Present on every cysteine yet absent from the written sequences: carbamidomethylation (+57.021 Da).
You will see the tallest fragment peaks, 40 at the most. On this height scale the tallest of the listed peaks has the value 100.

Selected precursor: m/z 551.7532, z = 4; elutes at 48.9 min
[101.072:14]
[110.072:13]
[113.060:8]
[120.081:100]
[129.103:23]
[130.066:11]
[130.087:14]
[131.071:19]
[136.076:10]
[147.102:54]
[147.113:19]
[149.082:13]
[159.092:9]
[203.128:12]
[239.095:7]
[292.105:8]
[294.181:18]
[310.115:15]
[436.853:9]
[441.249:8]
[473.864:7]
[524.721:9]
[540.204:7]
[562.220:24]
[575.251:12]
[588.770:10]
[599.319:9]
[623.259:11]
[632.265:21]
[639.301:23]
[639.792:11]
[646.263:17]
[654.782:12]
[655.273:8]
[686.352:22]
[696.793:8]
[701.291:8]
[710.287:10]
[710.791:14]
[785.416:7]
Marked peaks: none
Sequences that fit: not identified
Precursor neutral mass: 2202.984 Da

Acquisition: The sample originates from Salmo salar. The proteins underwent trypsin digestion. Fragmentation: HCD; instrument: Q Exactive.